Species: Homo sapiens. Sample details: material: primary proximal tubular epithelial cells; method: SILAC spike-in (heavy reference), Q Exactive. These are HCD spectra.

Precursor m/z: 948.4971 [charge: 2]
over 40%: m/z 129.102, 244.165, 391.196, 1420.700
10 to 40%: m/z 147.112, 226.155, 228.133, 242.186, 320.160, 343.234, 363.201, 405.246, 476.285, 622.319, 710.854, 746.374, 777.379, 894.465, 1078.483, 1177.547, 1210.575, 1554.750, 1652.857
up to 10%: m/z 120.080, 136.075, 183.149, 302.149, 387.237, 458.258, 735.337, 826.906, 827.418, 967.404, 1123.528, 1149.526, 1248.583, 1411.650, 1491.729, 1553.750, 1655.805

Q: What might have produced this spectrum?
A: IKYAPISGGDHAEVDVPK
Match probability: 99%

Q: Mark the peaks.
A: 129.10 y1-H2O; 136.08 immonium Y; 147.11 y1; 226.16 y2-H2O; 242.19 b2; 244.17 y2; 343.23 y3; 363.20 internal-KYA; 387.24 b3-H2O; 405.25 b3; 458.26 y4; 476.29 b4; 710.85 y14^2; 746.37 y15^2; 777.38 b15^2; 826.91 b16^2; 894.47 y8; 1123.53 y11; 1210.58 y12; 1420.70 y14; 1491.73 y15; 1553.75 b15

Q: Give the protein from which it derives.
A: Tenascin (TNC, P24821), residues 925 to 942.